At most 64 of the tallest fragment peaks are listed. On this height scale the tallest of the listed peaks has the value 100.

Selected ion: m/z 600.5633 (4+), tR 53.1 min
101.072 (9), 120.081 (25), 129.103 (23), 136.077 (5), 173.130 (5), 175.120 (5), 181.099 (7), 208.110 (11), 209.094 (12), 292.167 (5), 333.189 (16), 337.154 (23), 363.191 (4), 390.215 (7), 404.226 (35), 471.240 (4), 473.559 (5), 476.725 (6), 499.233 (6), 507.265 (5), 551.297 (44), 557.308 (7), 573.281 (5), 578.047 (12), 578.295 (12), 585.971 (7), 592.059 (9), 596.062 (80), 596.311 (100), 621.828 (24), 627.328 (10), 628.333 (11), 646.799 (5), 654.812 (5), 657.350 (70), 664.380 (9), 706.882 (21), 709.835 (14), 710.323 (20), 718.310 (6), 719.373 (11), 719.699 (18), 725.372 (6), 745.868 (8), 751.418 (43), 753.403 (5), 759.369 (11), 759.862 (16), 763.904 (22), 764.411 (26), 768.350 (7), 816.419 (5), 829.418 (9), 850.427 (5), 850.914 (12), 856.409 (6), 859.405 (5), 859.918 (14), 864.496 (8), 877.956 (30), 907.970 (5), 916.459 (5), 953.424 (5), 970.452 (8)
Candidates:
#1 QPQYKPMNVAEQVISLFAGTR plus a sodium ion in place of a proton (+21.982 Da), site not determined, probability 90%
From protein: ATP synthase subunit alpha (atpA, A0A4P6HP40) | Position in protein: 422-442 | Neutral mass: 2398.224 Da
Ion assignments: 596.311 (precursor-NH3^4), 596.062 (precursor-H2O^4), 657.350 (y12^2), 551.297 (y5), 751.418 (y7), 404.226 (y4), 877.956 (y16^2), 764.411 (y14^2 isotope), 120.081 (immonium F), 621.828 (y11^2), 337.154 (b3-NH3), 763.904 (y14^2), 706.882 (y13^2), 710.323 (b12-NH3^2), 333.189 (y3), 759.862 (b13-NH3^2), 709.835 (b12-H2O^2), 859.918 (b15-NH3^2), 209.094 (b2-NH3), 628.333 (y17^3), 208.110 (b2-H2O), 759.369 (b13-H2O^2), 627.328 (b5-H2O), 101.072 (a1), 664.380 (y6), 829.418 (y15^2), 864.496 (y8), 970.452 (b8-NH3), 499.233 (b4-H2O), 856.409 (b7-NH3), 725.372 (y19^3), 136.077 (immonium Y), 916.459 (b16-NH3^2), 175.120 (y1), 292.167 (internal YK), 654.812 (b11^2), 471.240 (internal KPMN), 363.191 (b6-NH3^2)

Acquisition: Experimental condition: material: cells; genotype: wild type; treatment: electron donor: methanol; dose: 20 mM; medium: sulfate basal medium with cobalt and vitamin B12; time: mid-exponential phase. Cleaved with trypsin. These are HCD spectra acquired on Orbitrap Exploris 480.